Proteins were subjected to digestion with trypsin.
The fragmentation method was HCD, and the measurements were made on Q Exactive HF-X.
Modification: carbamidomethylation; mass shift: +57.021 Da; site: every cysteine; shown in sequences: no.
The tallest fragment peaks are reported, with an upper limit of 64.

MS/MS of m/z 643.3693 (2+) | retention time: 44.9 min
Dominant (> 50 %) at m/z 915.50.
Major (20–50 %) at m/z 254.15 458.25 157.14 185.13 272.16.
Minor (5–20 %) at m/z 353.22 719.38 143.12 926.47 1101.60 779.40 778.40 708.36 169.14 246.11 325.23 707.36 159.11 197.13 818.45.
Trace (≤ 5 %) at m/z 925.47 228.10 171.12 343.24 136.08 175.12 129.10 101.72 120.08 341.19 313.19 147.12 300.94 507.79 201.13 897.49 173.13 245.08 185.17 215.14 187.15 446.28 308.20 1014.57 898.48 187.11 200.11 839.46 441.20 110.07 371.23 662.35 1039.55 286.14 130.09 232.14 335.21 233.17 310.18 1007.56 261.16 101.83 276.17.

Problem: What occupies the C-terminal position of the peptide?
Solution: R = arginine.

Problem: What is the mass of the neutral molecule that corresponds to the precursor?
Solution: Mass (neutral) 1284.724 Da, computed as (m/z − 1.00728) × 2.

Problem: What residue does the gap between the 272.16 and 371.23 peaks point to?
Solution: The difference is 99.07, which corresponds to valine (V), residue mass 99.07.

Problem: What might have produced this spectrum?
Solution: AISVPVGSETLGR (confident)

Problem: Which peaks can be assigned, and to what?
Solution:
915.50  y9
254.15  b3-H2O
458.25  y9(2+)
157.14  a2
185.13  b2
272.16  b3
353.22  b4-H2O
719.38  y7
143.12  internal LG-CO
1101.60  y11
169.14  internal VP-CO
159.11  internal SV-CO
197.13  internal VP
818.45  y8
171.12  internal LG
343.24  a4
175.12  y1
341.19  internal PVGS
507.79  y10(2+)
201.13  internal IS
897.49  y9-H2O
173.13  internal IS-CO
215.14  internal TL
187.15  internal TL-CO
446.28  y4
1014.57  y10
898.48  y9-NH3
187.11  internal SV
371.23  b4
662.35  y6
232.14  y2
Likely co-fragmented peptide: SGTLFAGTCTIR (2+, m/z 642.33): b3 246.11, y6 707.36, y7 778.40, y8 925.47